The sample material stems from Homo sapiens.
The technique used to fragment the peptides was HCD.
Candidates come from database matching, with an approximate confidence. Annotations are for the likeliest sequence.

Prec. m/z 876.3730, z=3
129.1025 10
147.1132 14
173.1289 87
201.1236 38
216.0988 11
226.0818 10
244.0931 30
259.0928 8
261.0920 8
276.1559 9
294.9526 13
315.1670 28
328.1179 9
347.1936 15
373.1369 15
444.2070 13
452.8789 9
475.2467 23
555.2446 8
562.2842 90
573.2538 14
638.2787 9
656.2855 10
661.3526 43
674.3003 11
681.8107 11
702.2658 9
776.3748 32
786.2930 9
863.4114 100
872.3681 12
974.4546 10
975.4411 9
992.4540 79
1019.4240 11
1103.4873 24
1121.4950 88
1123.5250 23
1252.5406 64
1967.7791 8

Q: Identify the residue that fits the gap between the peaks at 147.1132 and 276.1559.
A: Gap 129.0427: glutamate (E), residue mass 129.0426.

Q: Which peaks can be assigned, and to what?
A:
147.11  y1 +K
276.16  y2 +E
347.19  y3 +A
475.25  y4 +Q
562.28  y5 +S
661.35  y6 +V
776.37  y7 +D
863.41  y8 +S
992.45  y9 +E
1121.50  y10 +E
1252.54  y11 +M
201.12  b2 +TV
315.17  b3 +N
444.21  b4 +E
573.25  b5 +E
674.30  b6 +T
1019.42  b9 +SEE
129.10  y1-H2O
1103.49  y10-H2O
555.24  b5-H2O
656.29  b6-H2O
872.37  b8-H2O
173.13  a2
216.10  internal SQ
226.08  internal NE-H2O
244.09  internal NE
259.09  internal EE
261.09  internal ME
373.14  internal NEE

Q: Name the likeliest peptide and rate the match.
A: TVNEETSEENNQMEESDVSQAEK
Assignment confidence: firm
Not ruled out: none

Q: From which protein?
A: Serine/threonine-protein phosphatase 4 regulatory subunit 2 (PPP4R2, Q9NY27), residues 334 to 356.

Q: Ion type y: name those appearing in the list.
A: y1, y2, y3, y4, y5, y6, y7, y8, y9, y10 and y11.